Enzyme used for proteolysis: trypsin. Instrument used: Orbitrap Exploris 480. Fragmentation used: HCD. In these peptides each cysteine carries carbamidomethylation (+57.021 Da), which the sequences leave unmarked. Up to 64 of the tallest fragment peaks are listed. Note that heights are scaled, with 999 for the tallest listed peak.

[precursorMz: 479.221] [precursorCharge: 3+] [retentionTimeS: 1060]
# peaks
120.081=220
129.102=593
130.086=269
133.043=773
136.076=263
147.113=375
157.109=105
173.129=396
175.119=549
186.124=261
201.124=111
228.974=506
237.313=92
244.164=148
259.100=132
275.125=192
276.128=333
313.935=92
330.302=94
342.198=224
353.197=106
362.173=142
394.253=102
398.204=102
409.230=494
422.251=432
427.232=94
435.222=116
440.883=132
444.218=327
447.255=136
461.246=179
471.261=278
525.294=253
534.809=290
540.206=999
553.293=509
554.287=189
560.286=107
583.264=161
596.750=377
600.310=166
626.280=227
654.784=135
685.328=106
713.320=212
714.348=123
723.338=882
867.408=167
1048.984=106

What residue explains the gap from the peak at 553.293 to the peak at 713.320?
The gap equals 160.027 and corresponds to cysteine (C) with carbamidomethylation, which has a residue mass of 160.031.

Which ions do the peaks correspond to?
175.119: y1, 409.230: y3, 626.280: y5, 723.338: y6, 362.173: y6(2+), 422.251: b4, 553.293: b5, 713.320: b6, 867.408: b8, 157.109: y1-H2O, 394.253: a4, 525.294: a5, 685.328: a6, 133.043: immonium C(cam)

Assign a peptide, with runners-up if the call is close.
RPPAMCPGCPHR
Confidence: very high
Competing matches: nothing close

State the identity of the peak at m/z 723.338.
Identity of m/z 723.338: y6 - the last 6 residues (PGCPHR), charge 1+.

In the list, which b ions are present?
b4, b5, b6 and b8.

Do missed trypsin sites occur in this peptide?
It has none.